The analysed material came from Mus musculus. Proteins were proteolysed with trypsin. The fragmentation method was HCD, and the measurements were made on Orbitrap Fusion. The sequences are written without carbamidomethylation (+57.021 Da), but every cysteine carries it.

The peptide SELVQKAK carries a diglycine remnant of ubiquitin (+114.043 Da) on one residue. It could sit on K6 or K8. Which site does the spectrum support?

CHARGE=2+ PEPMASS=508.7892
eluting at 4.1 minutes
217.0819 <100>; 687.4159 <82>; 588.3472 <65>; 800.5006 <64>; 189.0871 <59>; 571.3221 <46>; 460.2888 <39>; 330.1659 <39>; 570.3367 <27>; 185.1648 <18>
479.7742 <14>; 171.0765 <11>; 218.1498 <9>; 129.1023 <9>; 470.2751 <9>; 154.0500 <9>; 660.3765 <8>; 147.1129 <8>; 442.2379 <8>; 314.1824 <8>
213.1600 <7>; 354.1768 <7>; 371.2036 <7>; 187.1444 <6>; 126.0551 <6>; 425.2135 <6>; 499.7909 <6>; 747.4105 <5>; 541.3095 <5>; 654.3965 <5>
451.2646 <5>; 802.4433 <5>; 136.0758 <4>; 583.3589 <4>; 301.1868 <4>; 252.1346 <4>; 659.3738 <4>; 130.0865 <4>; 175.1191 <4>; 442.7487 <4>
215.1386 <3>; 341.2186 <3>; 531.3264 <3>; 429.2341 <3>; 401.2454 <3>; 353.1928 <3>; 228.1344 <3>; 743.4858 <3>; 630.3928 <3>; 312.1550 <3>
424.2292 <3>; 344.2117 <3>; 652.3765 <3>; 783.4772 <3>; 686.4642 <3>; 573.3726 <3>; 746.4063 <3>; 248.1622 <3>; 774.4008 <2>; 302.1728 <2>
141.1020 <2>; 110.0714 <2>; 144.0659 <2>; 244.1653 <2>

K6 fits y1 at 147.1129 and y2 at 218.1498; the alternative, K8, fails to. The modification sits at K6, so the peptide is SELVQK[+114.0429]AK.

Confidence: 0.99
What each peak is: y1-H2O (129.1023), y1-NH3 (130.0865), y1 (147.1129), int. LV-CO (185.1648), a2 (189.0871), int. LV (213.1600), b2 (217.0819), y2 (218.1498), int. VQ (228.1344), a3 (302.1728), b3-H2O (312.1550), int. K[+114.0429]A (314.1824), b3 (330.1659), int. LVQ (341.2186), y5++ (344.2117), int. QK[+114.0429] (371.2036), b4 (429.2341), int. QK[+114.0429]A (442.2379), y3 (460.2888), int. VQK[+114.0429] (470.2751), precursor-H2O++ (499.7909), int. VQK[+114.0429]A (541.3095), y4-H2O (570.3367), y4-NH3 (571.3221), int. LVQK[+114.0429] (583.3589), y4 (588.3472), y5 (687.4159), y6-NH3 (783.4772), y6 (800.5006)